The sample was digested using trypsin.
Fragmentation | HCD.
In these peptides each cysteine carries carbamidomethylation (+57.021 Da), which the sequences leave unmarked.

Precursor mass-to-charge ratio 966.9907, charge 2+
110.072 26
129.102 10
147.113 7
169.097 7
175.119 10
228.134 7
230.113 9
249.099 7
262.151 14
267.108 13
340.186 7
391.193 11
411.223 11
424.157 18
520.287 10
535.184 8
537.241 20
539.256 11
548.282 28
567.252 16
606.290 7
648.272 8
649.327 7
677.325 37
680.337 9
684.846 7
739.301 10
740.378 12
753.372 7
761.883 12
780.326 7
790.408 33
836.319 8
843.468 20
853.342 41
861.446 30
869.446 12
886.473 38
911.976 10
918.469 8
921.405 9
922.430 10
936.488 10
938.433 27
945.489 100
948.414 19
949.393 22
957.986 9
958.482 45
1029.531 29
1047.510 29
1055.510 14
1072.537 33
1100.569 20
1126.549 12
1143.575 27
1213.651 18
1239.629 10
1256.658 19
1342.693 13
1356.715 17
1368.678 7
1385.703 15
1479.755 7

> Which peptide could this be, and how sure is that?
  APLEHELAGEPQ[Deamidated]LRESR | 95%

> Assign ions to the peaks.
y(1) (175.119), y(2) (262.151), y(3) (391.193), y(7) (886.473), y(9) (1072.537), y(10) (1143.575), y(11) (1256.658), y(12) (1385.703), y(13)++ (761.883), b(2) (169.097), b(4) (411.223), b(5) (548.282), b(6) (677.325), b(7) (790.408), b(8) (861.446), b(9) (918.469), b(10) (1047.510), y(7)-NH3 (869.446), y(9)-NH3 (1055.510), y(11)-NH3 (1239.629), y(13)-NH3++ (753.372), b(11)-H2O (1126.549), b(13)-H2O (1368.678), b(13)-H2O++ (684.846), a(5) (520.287), a(6) (649.327), precursor-H2O++ (957.986), precursor-NH3++ (958.482), int EH-H2O (249.099), int EH (267.108), int PLE (340.186), int PLEHE (606.290), H immonium (110.072)

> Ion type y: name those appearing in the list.
y1, y2, y3, y7, y9, y10, y11, y12 and y13.